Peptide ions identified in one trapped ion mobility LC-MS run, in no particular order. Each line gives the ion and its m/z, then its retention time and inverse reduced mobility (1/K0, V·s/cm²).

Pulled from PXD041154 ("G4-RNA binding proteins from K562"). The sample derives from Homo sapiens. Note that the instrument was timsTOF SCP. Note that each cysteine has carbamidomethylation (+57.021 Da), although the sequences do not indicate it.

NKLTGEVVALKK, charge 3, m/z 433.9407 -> 1/K0 0.764, RT 14.9 min
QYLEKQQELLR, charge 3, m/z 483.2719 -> 1/K0 0.779, RT 18.2 min
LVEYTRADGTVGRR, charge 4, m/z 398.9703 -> 1/K0 0.739, RT 12.4 min
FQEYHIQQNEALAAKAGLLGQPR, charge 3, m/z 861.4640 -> 1/K0 1.071, RT 26.4 min
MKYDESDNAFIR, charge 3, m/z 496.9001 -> 1/K0 0.798, RT 20.1 min
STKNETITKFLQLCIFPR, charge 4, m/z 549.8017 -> 1/K0 0.784, RT 36.4 min
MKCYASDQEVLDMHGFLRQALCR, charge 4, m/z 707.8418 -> 1/K0 0.921, RT 32.2 min
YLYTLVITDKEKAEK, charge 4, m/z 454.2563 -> 1/K0 0.760, RT 23.0 min
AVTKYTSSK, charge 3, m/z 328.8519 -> 1/K0 0.693, RT 5.9 min
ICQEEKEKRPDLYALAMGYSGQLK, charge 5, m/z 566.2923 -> 1/K0 0.864, RT 29.5 min
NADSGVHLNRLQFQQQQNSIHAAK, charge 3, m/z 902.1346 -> 1/K0 1.069, RT 17.8 min
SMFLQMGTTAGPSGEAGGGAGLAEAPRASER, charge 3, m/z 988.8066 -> 1/K0 1.187, RT 28.0 min
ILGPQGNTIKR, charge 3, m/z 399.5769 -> 1/K0 0.710, RT 12.7 min
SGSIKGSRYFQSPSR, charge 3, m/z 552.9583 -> 1/K0 0.814, RT 13.3 min
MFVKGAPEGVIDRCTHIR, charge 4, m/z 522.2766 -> 1/K0 0.820, RT 19.0 min
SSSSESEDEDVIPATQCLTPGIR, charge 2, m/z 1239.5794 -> 1/K0 1.243, RT 28.4 min
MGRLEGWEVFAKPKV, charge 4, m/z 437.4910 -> 1/K0 0.765, RT 28.3 min
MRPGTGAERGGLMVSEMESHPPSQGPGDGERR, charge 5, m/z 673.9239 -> 1/K0 0.939, RT 17.6 min
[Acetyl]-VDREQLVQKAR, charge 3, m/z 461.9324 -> 1/K0 0.770, RT 15.5 min
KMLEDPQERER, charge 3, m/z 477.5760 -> 1/K0 0.758, RT 9.5 min
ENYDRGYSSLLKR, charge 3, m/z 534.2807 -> 1/K0 0.814, RT 18.6 min
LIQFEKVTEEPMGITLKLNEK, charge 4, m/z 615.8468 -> 1/K0 0.907, RT 31.7 min
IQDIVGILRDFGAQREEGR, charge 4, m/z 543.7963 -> 1/K0 0.819, RT 36.8 min
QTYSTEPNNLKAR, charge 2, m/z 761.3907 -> 1/K0 0.976, RT 11.9 min
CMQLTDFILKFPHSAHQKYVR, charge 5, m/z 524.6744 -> 1/K0 0.826, RT 30.4 min
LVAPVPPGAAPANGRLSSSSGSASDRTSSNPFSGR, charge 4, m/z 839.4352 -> 1/K0 1.033, RT 21.6 min
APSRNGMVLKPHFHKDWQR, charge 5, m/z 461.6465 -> 1/K0 0.770, RT 13.9 min
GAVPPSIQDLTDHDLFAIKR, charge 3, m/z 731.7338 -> 1/K0 0.973, RT 32.8 min
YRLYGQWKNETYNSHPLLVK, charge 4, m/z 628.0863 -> 1/K0 0.894, RT 22.9 min
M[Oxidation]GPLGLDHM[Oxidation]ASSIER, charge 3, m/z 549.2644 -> 1/K0 0.821, RT 18.2 min
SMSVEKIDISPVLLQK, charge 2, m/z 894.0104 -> 1/K0 1.131, RT 30.7 min
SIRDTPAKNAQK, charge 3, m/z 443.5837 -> 1/K0 0.742, RT 5.4 min
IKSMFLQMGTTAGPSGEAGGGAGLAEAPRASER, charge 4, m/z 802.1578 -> 1/K0 1.041, RT 25.8 min
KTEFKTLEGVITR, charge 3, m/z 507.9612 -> 1/K0 0.820, RT 21.6 min
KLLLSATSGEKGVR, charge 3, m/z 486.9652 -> 1/K0 0.838, RT 14.0 min
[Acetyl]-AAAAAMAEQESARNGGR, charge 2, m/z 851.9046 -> 1/K0 1.101, RT 22.3 min
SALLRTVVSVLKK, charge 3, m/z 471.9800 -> 1/K0 0.739, RT 28.3 min
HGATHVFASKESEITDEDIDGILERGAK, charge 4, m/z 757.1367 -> 1/K0 1.003, RT 26.1 min
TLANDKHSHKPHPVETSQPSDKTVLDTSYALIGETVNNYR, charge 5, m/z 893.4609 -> 1/K0 1.114, RT 30.4 min
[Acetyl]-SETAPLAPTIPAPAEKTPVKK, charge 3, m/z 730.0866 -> 1/K0 0.911, RT 21.4 min
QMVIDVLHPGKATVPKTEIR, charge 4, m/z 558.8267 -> 1/K0 0.876, RT 22.6 min
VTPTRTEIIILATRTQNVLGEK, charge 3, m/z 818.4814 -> 1/K0 1.074, RT 32.2 min
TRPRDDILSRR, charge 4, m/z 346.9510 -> 1/K0 0.668, RT 9.8 min
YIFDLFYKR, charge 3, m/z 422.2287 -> 1/K0 0.760, RT 35.6 min
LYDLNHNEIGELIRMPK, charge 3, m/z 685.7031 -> 1/K0 0.962, RT 32.0 min
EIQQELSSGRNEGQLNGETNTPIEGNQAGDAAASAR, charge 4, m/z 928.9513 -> 1/K0 1.095, RT 20.3 min
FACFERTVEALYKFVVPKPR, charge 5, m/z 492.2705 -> 1/K0 0.810, RT 41.4 min
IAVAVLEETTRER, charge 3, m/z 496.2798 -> 1/K0 0.807, RT 22.6 min
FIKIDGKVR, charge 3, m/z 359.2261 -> 1/K0 0.730, RT 14.4 min
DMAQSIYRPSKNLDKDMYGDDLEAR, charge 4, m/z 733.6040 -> 1/K0 0.960, RT 23.9 min
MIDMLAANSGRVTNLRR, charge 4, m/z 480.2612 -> 1/K0 0.787, RT 22.3 min
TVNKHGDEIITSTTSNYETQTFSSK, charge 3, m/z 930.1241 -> 1/K0 0.995, RT 19.8 min
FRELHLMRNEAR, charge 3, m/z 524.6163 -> 1/K0 0.811, RT 14.6 min
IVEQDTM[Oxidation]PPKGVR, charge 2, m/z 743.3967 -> 1/K0 0.994, RT 11.6 min
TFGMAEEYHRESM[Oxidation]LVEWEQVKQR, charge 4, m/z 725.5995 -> 1/K0 0.938, RT 26.2 min
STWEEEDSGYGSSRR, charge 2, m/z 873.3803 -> 1/K0 1.063, RT 15.3 min
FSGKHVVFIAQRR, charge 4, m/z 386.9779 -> 1/K0 0.729, RT 13.1 min
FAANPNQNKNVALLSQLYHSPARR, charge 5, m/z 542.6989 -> 1/K0 0.829, RT 24.3 min
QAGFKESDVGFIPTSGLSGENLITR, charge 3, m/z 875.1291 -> 1/K0 0.965, RT 32.8 min